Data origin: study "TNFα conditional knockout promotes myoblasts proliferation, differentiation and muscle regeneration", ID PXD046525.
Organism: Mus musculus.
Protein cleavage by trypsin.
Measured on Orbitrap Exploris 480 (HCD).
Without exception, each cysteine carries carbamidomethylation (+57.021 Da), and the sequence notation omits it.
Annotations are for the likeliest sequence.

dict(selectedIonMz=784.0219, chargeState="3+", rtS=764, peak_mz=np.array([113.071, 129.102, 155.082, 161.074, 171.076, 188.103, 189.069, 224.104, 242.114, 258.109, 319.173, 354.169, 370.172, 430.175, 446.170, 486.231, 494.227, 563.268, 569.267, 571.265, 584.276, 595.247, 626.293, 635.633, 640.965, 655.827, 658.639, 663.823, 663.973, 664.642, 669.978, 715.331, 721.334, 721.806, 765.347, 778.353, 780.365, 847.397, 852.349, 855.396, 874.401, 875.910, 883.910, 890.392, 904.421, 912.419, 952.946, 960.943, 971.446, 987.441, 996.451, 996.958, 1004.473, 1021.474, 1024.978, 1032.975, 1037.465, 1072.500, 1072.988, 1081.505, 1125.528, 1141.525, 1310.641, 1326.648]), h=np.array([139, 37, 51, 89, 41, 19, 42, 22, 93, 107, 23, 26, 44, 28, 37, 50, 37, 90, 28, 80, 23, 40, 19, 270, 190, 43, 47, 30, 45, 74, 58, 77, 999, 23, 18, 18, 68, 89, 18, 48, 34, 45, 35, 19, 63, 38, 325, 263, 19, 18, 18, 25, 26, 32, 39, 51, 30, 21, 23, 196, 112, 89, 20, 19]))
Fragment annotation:
y3	319.173
y9	874.401
y10	971.446
y10++	486.231
y12	1125.528
y12++	563.268
y14	1310.641
y14++	655.827
y18++	847.397
y19++	875.910
y20++	904.421
y21++	960.943
y23++	1032.975
y24++	1081.505
y24+++	721.334
b2	189.069
b5	430.175
y24-H2O++	1072.500
y24-NH3++	1072.988
a2	161.074
prec-NH3+++	778.353
internal PGS-H2O	224.104
internal PGS	242.114
internal GSP[+15.9949]	258.109
internal PGSQ	370.172
internal PGNDGK	569.267
Leading candidate: GMPGSP[+15.9949]GGPGNDGKPGPPGSQGESGR
Estimated confidence: 30%
Other contenders: GMP[+15.9949]GSPGGPGNDGKPGPPGSQGESGR, probability 25%; GMPGSPGGPGNDGKP[+15.9949]GPPGSQGESGR, probability 20%; GMPGSPGGPGNDGKPGPP[+15.9949]GSQGESGR, probability 10%